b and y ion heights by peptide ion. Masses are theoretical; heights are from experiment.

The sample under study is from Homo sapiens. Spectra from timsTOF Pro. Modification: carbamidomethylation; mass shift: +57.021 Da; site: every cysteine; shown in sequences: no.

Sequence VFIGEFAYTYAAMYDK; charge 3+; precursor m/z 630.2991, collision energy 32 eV
```
425.203[80] y3
546.292[73] b5
556.244[24] y4
627.281[68] y5
698.318[63] y6
764.398[29] b7
861.381[80] y7
962.429[100] y8
```

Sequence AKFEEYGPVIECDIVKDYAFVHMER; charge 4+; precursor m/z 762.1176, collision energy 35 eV
```
286.634[56] y4++
303.150[37] b5++
304.162[56] y2
347.208[21] b3
413.193[50] b7++
435.202[88] y3
445.221[65] y7++
461.719[54] b8++
476.250[76] b4
511.253[33] b9++
526.753[44] y8++
572.261[100] y4
584.266[21] y9++
605.293[21] b5
632.316[43] b11++
648.314[34] y10++
671.329[47] y5
697.848[47] y11++
754.390[71] y12++
768.356[45] b6
769.845[38] b13++
811.903[46] y13++
818.398[39] y6
825.378[44] b7
826.387[31] b14++
875.921[42] b15++
889.435[19] y7
891.919[41] y14++
922.430[17] b8
956.440[79] y15++
997.482[37] b17++
1012.982[30] y16++
1021.499[36] b9
1052.498[22] y8
1062.516[22] y17++
1111.043[16] y18++
1114.533[32] b19++
1134.583[27] b10
1139.553[17] y19++
1167.525[25] y9
1221.085[24] y20++
1237.601[50] b21++
1263.626[31] b11
1285.606[8] y21++
1295.620[31] y10
```

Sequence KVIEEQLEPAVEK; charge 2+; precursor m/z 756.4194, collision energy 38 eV
```
228.171[29] b2
276.155[53] y2
341.255[44] b3
375.224[19] y3
446.261[20] y4
470.297[25] b4
543.314[100] y5
599.340[29] b5
672.356[31] y6
727.398[19] b6
785.440[25] y7
840.483[9] b7
913.499[21] y8
969.525[47] b8
1042.542[18] y9
1137.615[24] b10
1171.584[18] y10
1236.683[23] b11
1284.668[13] y11
1365.726[4] b12
1383.737[17] y12
```

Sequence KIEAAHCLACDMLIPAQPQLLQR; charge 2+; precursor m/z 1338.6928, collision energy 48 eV
```
416.262[100] y3
513.303[40] b5
650.362[58] b6
754.457[19] y6
1050.605[51] y9
1407.814[25] y12
1513.696[21] b13
1626.780[21] b14
```

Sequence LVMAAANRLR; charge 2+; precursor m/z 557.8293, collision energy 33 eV
```
213.160[89] b2
288.203[97] y2
486.274[100] b5
557.312[15] b6
558.347[48] y4
827.456[37] b8
902.499[99] y8
1001.567[27] y9
```

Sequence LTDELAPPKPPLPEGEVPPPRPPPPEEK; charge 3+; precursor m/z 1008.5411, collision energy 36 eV
```
572.293[55] b5
643.330[85] b6
740.383[72] b7
793.409[45] y7
1191.147[23] y22++
1226.665[100] y23++
1240.668[21] y11
1525.801[45] y14
```

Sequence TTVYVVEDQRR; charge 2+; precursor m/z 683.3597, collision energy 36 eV
```
459.279[100] y3
465.234[51] b4
663.371[42] b6
703.348[57] y5
792.414[34] b7
802.417[15] y6
901.485[18] y7
1064.548[62] y8
```

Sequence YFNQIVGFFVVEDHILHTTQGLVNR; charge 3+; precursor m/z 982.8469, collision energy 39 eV
```
311.139[62] b2
425.182[42] b3
553.241[56] b4
558.336[41] y5
626.362[37] y11++
666.325[85] b5
686.394[19] y6
694.891[36] y12++
752.405[24] y13++
765.393[19] b6
816.926[40] y14++
822.414[12] b7
848.412[37] b14++
866.460[25] y15++
888.490[28] y8
915.995[47] y16++
961.496[32] b16++
969.483[31] b8
989.529[12] y17++
1025.549[38] y9
1063.063[80] y18++
1091.574[100] y19++
1138.633[21] y10
1141.108[56] y20++
1195.102[23] b20++
1197.650[36] y21++
1261.679[21] y22++
1318.701[42] y23++
```

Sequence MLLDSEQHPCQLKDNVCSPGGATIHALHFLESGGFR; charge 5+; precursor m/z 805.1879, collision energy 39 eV
```
262.135[99] y5++
436.230[21] y4
523.262[45] y5
525.262[33] y9++
560.275[32] b5
581.804[40] y10++
617.322[66] y11++
652.305[100] y6
670.292[59] b11++
685.852[63] y12++
689.317[48] b6
726.834[35] b12++
742.394[43] y13++
765.389[44] y7
792.918[59] y14++
848.395[25] b14++
856.947[29] y16++
885.458[44] y17++
905.417[39] b15++
912.457[21] y8
933.984[24] y18++
954.435[12] b8
977.500[52] y19++
1049.516[45] y9
1057.516[10] y20++
1162.600[14] y10
1164.071[28] y22++
1221.585[28] y23++
1233.637[11] y11
```

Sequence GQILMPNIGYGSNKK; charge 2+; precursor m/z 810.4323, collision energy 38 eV
```
186.087[23] b2
299.171[90] b3
389.251[23] y3
412.255[84] b4
476.283[22] y4
533.304[40] y5
543.296[50] b5
696.367[26] y6
753.389[28] y7
754.392[37] b7
866.473[18] y8
867.476[11] b8
980.516[6] y9
1077.569[100] y10
1087.560[5] b10
1208.609[30] y11
1321.693[13] y12
1434.777[21] y13
```

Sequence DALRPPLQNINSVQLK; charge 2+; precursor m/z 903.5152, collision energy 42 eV
```
260.197[100] y2
388.255[55] y3
456.257[88] b4
487.324[76] y4
553.309[72] b5
574.356[15] y5
688.399[39] y6
891.505[63] b8
1005.548[15] b9
1118.632[63] b10
1232.675[15] b11
1319.707[15] b12
1350.774[51] y12
1418.775[48] b13
1546.834[69] b14
```